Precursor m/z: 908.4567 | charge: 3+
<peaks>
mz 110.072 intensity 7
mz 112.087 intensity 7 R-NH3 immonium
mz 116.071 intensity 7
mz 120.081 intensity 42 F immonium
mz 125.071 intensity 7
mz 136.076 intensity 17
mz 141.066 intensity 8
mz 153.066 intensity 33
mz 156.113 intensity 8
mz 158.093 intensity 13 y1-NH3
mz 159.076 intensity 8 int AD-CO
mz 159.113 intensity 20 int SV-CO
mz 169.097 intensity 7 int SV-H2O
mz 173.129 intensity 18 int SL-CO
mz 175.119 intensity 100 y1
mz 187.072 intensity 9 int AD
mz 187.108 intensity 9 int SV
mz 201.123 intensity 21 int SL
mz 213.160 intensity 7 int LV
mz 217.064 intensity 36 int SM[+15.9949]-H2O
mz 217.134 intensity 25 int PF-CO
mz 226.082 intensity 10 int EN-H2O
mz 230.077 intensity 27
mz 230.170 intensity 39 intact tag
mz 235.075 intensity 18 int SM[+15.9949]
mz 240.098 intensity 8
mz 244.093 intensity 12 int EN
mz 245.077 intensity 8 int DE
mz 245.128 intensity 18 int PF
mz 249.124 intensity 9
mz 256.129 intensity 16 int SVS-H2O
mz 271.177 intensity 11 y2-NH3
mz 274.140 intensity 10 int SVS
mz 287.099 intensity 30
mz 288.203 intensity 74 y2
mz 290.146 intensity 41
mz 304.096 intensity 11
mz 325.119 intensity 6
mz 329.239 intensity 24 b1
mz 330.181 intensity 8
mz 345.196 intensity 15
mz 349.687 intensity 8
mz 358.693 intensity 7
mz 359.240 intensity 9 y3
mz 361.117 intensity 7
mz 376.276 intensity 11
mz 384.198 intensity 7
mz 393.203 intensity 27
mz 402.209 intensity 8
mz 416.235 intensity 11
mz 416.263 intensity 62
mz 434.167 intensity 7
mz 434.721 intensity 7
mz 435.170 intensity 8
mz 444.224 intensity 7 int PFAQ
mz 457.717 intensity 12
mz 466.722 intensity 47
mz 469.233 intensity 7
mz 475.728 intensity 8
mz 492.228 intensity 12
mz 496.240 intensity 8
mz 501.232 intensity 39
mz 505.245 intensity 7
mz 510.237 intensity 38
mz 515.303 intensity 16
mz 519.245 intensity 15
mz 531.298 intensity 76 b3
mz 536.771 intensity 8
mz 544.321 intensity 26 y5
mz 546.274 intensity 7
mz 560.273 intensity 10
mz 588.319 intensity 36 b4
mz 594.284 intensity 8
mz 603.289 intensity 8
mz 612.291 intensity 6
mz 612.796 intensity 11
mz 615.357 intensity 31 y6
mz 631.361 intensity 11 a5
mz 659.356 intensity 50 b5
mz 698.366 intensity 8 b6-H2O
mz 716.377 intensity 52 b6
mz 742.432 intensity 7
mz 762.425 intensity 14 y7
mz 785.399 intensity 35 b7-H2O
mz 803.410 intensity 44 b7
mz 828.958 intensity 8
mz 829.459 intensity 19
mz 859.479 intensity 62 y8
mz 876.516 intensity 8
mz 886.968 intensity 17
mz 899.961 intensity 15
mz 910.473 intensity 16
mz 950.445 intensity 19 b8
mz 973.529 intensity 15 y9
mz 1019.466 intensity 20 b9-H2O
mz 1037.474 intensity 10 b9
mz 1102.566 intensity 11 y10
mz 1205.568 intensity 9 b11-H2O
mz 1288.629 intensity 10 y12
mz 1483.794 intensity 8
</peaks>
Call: [+229.1629]-VSN[+0.9840]GAGSM[+15.9949]SVSLVADENPFAQGALR - 98%
Mods: a TMT 6/10/11-plex tag on the N-terminus, deamidation on N3 and oxidation on M8
Calculated mass: 2722.3435 Da
Mass error: +1.8 ppm
Explained intensity: 59%
Bonds covered: 18 of 24
From protein: Gelsolin (Gsn, P13020)
Residues: 301-325
Observed mass: 2722.348 Da
Order taken from the database: S2-N3, V10-V13, A14-D15, Q21-G22

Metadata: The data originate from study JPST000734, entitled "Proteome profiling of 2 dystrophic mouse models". Organism(s): Mus musculus. Experimental condition: strain: C57BL/6 background; material: tibialis anterior muscle; health: mixed: healthy and Duchenne muscular dystrophy models; multiplexed genotypes: wild type, mdx, mdx52 (3 mice each); fraction: IEF fraction 06. Proteins were proteolysed with trypsin. Instrument: Q Exactive (fragmentation by HCD).